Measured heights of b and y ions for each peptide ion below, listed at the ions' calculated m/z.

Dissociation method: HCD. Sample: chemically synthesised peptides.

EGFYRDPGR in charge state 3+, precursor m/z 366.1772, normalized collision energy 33
165.100 [5] y(3)(2+)
175.119 [49] y(1)
232.140 [11] y(2)
300.664 [20] y(5)(2+)
329.193 [100] y(3)
382.196 [35] y(6)(2+)
444.220 [8] y(4)
455.730 [13] y(7)(2+)
484.241 [4] y(8)(2+)

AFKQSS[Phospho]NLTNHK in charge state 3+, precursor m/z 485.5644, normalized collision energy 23
147.113 [6] y(1)
219.113 [20] b(2)
250.135 [7] y(4)(2+)
284.172 [4] y(2)
306.677 [4] y(5)(2+)
363.698 [12] y(6)(2+)
398.215 [18] y(3)
478.716 [5] b(8)(2+)
499.262 [55] y(4)
554.743 [4] y(9)(2+)
562.298 [4] b(5)
612.346 [11] y(5)
618.790 [100] y(10)(2+)
654.790 [4] b(11)(2+)
692.324 [26] y(11)(2+)
843.340 [7] b(7)

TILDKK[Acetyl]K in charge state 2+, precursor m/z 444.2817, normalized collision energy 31
147.113 [2] y(1)
215.139 [29] b(2)
317.218 [31] y(2)
328.223 [1] b(3)
337.216 [20] y(5)(2+)
393.758 [10] y(6)(2+)
445.313 [23] y(3)
560.340 [31] y(4)
673.424 [100] y(5)
786.508 [3] y(6)

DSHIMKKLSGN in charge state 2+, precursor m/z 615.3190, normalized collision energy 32
133.061 [20] y(1)
190.082 [10] y(2)
203.066 [2] b(2)
277.114 [15] y(3)
340.125 [100] b(3)
390.198 [5] y(4)
420.723 [4] b(7)(2+)
445.760 [3] y(8)(2+)
453.209 [45] b(4)
477.265 [11] b(8)(2+)
514.289 [63] y(9)(2+)
518.293 [23] y(5)
520.781 [18] b(9)(2+)
549.292 [28] b(10)(2+)
557.805 [36] y(10)(2+)
584.250 [12] b(5)
646.388 [24] y(6)
712.345 [5] b(6)
777.429 [63] y(7)
840.440 [7] b(7)
890.513 [31] y(8)
953.524 [9] b(8)
1027.572 [1] y(9)

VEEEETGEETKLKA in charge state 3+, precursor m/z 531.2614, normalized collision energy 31
218.150 [30] y(2)
229.118 [100] b(2)
280.692 [3] y(5)(2+)
331.234 [12] y(3)
358.161 [12] b(3)
438.245 [21] y(8)(2+)
459.329 [9] y(4)
487.203 [3] b(4)
488.769 [36] y(9)(2+)
553.290 [27] y(10)(2+)
560.377 [18] y(5)
617.812 [33] y(11)(2+)
682.333 [79] y(12)(2+)
689.419 [18] y(6)
746.854 [48] y(13)(2+)
818.462 [9] y(7)
875.483 [30] y(8)
976.531 [27] y(9)
1105.573 [12] y(10)
1234.616 [6] y(11)

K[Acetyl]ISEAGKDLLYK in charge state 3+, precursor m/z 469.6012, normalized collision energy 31
147.113 [37] y(1)
284.197 [20] b(2)
310.176 [31] y(2)
371.229 [4] b(3)
390.237 [2] y(6)(2+)
418.747 [6] y(7)(2+)
423.260 [9] y(3)
436.230 [10] b(8)(2+)
454.266 [33] y(8)(2+)
492.772 [6] b(9)(2+)
500.271 [4] b(4)
518.787 [8] y(9)(2+)
536.344 [11] y(4)
562.303 [100] y(10)(2+)
571.309 [2] b(5)
618.845 [38] y(11)(2+)
651.371 [24] y(5)
756.425 [2] b(7)
779.466 [2] y(6)
836.488 [20] y(7)
871.452 [6] b(8)
907.525 [25] y(8)
984.536 [8] b(9)
1036.567 [3] y(9)
1097.620 [2] b(10)
1123.599 [6] y(10)

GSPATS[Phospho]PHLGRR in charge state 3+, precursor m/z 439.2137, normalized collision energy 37
145.061 [17] b(2)
175.119 [49] y(1)
194.624 [2] y(3)(2+)
242.114 [4] b(3)
251.166 [4] y(4)(2+)
319.696 [11] y(5)(2+)
331.220 [3] y(2)
368.222 [100] y(6)(2+)
388.242 [10] y(3)
501.326 [13] y(4)
638.385 [4] y(5)
735.437 [10] y(6)

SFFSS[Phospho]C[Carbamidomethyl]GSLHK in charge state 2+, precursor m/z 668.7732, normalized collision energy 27
147.113 [27] y(1)
235.108 [100] b(2)
284.172 [12] y(2)
382.176 [24] b(3)
397.256 [8] y(3)
541.309 [14] y(5)
551.723 [77] y(9)(2+)
625.257 [11] y(10)(2+)
701.340 [21] y(6)
868.338 [17] y(7)
955.370 [32] y(8)
1102.439 [34] y(9)

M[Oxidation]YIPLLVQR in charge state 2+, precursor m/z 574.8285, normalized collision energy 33
175.119 [11] y(1)
303.178 [2] y(2)
311.106 [33] b(2)
363.237 [5] y(6)(2+)
402.246 [2] y(3)
419.779 [2] y(7)(2+)
424.190 [36] b(3)
515.330 [3] y(4)
628.414 [2] y(5)
725.467 [100] y(6)
838.551 [12] y(7)
846.479 [2] b(7)
1001.614 [3] y(8)

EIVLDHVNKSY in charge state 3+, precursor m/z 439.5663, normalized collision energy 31
182.081 [100] y(1)
269.113 [23] y(2)
374.193 [39] y(6)(2+)
397.208 [7] y(3)
403.724 [2] b(7)(2+)
431.706 [40] y(7)(2+)
488.248 [55] y(8)(2+)
511.251 [10] y(4)
537.783 [34] y(9)(2+)
610.320 [10] y(5)
747.378 [8] y(6)
806.441 [4] b(7)
862.405 [8] y(7)

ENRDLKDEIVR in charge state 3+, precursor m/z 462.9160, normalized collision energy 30
175.119 [19] y(1)
274.187 [28] y(2)
316.174 [2] y(5)(2+)
378.704 [6] b(6)(2+)
380.222 [3] y(6)(2+)
387.271 [48] y(3)
436.217 [3] b(7)(2+)
436.764 [7] y(7)(2+)
494.277 [2] y(8)(2+)
500.738 [2] b(8)(2+)
516.314 [48] y(4)
572.328 [1] y(9)(2+)
629.349 [3] y(10)(2+)
631.341 [100] y(5)
756.400 [5] b(6)
759.436 [2] y(6)
871.427 [2] b(7)
1000.469 [2] b(8)

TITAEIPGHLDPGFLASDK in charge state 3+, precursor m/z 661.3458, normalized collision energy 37
147.113 [12] y(1)
215.139 [49] b(2)
262.140 [12] y(2)
316.187 [7] b(3)
349.172 [22] y(3)
387.224 [6] b(4)
420.209 [22] y(4)
516.266 [2] b(5)
533.293 [11] y(5)
600.306 [16] y(11)(2+)
628.817 [5] y(12)(2+)
677.344 [36] y(13)(2+)
680.361 [4] y(6)
733.886 [5] y(14)(2+)
737.383 [5] y(7)
817.433 [3] b(16)(2+)
834.436 [100] y(8)
884.449 [2] y(17)(2+)
949.463 [18] y(9)
1062.547 [11] y(10)
1199.605 [4] y(11)
1256.627 [4] y(12)
1353.680 [19] y(13)

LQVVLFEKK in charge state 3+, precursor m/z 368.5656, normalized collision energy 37
147.113 [34] y(1)
242.150 [100] b(2)
275.208 [86] y(2)
276.163 [5] y(4)(2+)
332.705 [3] y(5)(2+)
341.218 [37] b(3)
382.239 [1] y(6)(2+)
404.250 [25] y(3)
440.287 [3] b(4)
551.319 [55] y(4)
664.403 [34] y(5)
763.471 [12] y(6)

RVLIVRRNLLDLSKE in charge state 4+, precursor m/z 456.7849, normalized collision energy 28
148.060 [36] y(1)
276.155 [5] y(2)
450.289 [71] b(11)(3+)
476.271 [5] y(4)
487.984 [14] b(12)(3+)
516.995 [52] b(13)(3+)
559.693 [100] b(14)(3+)
591.298 [5] y(5)
674.930 [2] b(11)(2+)